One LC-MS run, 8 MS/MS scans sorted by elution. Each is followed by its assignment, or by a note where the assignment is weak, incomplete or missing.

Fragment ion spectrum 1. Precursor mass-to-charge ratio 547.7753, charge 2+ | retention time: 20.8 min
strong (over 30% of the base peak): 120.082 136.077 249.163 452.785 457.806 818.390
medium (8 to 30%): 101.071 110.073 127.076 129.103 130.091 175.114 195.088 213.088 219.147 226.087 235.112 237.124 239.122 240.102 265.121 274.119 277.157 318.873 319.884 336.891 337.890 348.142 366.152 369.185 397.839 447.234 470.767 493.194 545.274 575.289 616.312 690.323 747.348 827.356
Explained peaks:
545.274  y4
616.312  y5
747.348  y6
818.390  y7
277.157  b2
274.119  internal AMA
101.071  immonium Q
136.077  immonium Y
Leading candidate: LYAMAQQNR - 99%
Calculated monoisotopic mass: 1093.5339 Da | Explained intensity: 27% | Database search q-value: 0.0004 | Species: Corynebacterium glutamicum

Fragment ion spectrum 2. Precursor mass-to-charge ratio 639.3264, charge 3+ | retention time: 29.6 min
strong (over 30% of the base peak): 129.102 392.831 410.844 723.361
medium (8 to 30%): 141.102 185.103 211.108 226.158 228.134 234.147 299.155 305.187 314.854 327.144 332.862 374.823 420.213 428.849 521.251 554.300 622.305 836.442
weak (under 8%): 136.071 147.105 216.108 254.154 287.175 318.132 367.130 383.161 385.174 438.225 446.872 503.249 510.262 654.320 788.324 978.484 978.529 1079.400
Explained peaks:
234.147  y2
305.187  y3
420.213  y4
521.251  y5
622.305  y6
723.361  y7
836.442  y8
228.134  b2
129.102  y1-H2O
287.175  y3-H2O
503.249  y5-H2O
211.108  b2-NH3
254.154  b5-NH3^2
318.132  internal TTD
Leading candidate: INAPKPDNTELTTTDASK - 90%
Calculated monoisotopic mass: 1914.9535 Da | Explained intensity: 35% | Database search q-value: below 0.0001 | Species: Corynebacterium glutamicum

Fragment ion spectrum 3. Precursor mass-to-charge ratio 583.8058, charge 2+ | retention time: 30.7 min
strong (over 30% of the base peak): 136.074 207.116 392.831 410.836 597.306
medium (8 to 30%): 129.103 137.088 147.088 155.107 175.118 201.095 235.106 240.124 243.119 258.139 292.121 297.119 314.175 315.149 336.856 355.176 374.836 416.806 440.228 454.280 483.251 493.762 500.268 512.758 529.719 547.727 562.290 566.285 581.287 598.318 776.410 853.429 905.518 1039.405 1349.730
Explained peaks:
175.118  y1
500.268  y4
597.306  y5
853.429  y8
314.175  b3
Leading candidate: EAIAANPPPMR - 70%; else YAGVTLTEQGK - 10%; else another sequence or form - 20%

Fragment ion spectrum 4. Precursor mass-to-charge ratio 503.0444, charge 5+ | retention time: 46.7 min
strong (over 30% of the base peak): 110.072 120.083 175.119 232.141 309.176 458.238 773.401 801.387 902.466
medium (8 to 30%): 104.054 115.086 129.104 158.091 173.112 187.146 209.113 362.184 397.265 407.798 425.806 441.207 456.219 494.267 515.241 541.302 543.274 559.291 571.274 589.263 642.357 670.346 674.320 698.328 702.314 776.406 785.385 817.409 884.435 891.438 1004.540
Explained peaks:
175.119  y1
232.141  y2
458.238  y4
559.291  y5
702.314  b6
801.387  b7
158.091  y1-NH3
441.207  y4-NH3
773.401  a7
456.219  internal SPDR
104.054  immonium M
110.072  immonium H
Leading candidate: MERDGLVHVSPDRSLEMTPEGR - 90%
Calculated monoisotopic mass: 2510.2006 Da | Explained intensity: 47% | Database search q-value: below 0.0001 | Species: Corynebacterium glutamicum

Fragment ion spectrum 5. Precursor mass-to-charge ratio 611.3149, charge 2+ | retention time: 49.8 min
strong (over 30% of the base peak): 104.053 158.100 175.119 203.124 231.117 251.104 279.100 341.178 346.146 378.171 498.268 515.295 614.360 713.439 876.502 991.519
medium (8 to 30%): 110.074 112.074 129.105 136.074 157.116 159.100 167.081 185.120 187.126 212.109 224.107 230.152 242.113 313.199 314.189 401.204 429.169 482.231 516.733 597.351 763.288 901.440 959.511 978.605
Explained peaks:
175.119  y1
515.295  y5
614.360  y6
713.439  y7
876.502  y8
991.519  y9
231.117  b2
346.146  b3
313.199  y3-H2O
498.268  y5-NH3
203.124  a2
242.113  internal PSG
251.104  internal DY-CO
279.100  internal DY
104.053  immonium M
136.074  immonium Y
Leading candidate: MVDYVVPSGVR - 99%
Calculated monoisotopic mass: 1220.6223 Da | Explained intensity: 63% | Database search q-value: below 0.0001 | Species: Corynebacterium glutamicum

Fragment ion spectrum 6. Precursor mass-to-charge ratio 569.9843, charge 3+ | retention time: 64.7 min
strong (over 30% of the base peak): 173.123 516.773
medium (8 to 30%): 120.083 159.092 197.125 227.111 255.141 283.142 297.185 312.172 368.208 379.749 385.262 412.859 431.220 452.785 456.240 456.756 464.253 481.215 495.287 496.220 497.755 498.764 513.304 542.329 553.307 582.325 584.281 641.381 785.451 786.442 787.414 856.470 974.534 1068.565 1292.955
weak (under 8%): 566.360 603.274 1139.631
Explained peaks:
385.262  y3
641.381  y5
856.470  y8
464.253  y9^2
Leading candidate: SLPVVGEVAAGSQQPLR - 90%
Calculated monoisotopic mass: 1706.9315 Da | Explained intensity: 11% | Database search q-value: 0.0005 | Species: Corynebacterium glutamicum

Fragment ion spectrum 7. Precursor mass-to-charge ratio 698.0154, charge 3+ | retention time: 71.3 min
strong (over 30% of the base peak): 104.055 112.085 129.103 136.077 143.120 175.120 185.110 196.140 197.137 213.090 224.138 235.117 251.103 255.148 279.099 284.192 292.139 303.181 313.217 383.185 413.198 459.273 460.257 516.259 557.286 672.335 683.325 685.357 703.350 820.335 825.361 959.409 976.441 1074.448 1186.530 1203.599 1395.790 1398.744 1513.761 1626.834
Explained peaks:
175.120  y1
459.273  y3
703.350  y5
976.441  y8
284.192  b3
557.286  y4-NH3
959.409  y8-NH3
1074.448  y9-NH3
1186.530  y10-H2O
143.120  a2
136.077  immonium Y
Leading candidate: GLIVDYAGVLDGTDEDQRR - 90%
Calculated monoisotopic mass: 2091.0233 Da | Explained intensity: 31% | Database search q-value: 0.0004 | Species: Corynebacterium glutamicum

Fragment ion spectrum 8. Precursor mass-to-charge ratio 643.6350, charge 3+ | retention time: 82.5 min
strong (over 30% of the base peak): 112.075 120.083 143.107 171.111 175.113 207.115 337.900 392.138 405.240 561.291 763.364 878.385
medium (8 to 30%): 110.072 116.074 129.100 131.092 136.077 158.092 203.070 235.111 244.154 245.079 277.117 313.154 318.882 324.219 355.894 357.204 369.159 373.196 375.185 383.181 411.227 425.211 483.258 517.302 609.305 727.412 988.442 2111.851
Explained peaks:
561.291  y5
763.364  y7
878.385  y8
235.111  b2
158.092  y1-NH3
207.115  a2
120.083  immonium F
Leading candidate: SFFEDIAAGLDSDGIESR - 60%; else another sequence or form - 40%

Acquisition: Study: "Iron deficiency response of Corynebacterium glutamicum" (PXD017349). The sample under study is from Corynebacterium glutamicum ATCC 13032. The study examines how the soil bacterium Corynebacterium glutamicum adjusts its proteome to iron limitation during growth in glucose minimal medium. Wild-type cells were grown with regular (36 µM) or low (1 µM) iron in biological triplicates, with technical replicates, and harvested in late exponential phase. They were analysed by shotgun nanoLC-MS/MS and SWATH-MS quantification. Cells disrupted by bead beating; soluble proteins digested in solution with trypsin; ultrafiltered through a 10 kDa filter; nanoLC-MS/MS shotgun (DDA) and SWATH-MS on a TripleTOF 6600. Experimental condition: strain: ATCC 13032; genotype: wild type; material: cells; medium: glucose minimal medium; time: late exponential phase; treatment: regular iron; dose: 36 µM iron. Protein cleavage by trypsin. Mass spectrometer: TripleTOF 6600.